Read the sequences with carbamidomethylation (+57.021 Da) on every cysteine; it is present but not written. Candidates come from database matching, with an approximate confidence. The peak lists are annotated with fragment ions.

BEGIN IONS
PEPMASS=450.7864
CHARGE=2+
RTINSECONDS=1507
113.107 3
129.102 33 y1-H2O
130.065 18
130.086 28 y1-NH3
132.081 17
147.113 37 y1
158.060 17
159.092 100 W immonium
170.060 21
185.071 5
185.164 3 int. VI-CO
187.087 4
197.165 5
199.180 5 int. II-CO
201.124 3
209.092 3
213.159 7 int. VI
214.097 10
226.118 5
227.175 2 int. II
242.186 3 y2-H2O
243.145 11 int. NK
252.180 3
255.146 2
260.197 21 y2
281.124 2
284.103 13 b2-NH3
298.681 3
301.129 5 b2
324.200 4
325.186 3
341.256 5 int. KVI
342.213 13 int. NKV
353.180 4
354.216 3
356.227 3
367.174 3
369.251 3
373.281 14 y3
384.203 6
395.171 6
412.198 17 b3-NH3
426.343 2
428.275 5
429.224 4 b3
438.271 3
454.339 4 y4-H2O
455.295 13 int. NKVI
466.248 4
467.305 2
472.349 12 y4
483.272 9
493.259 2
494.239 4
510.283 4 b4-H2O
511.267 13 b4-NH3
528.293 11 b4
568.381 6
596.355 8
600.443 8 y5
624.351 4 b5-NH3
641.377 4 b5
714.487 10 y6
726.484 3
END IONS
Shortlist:
* WNKVIIK: 0.99
Formula: C44H73N11O9; Precursor error: -1.1 ppm; Intensity explained: 67%; Bond coverage: 6 of 6; Observed mass: 899.558 Da; Order not shown by the fragments: none

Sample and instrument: Sample conditions: run type: standard. The spectra were recorded with HCD fragmentation. No biological sample was used; the peptides were synthesised.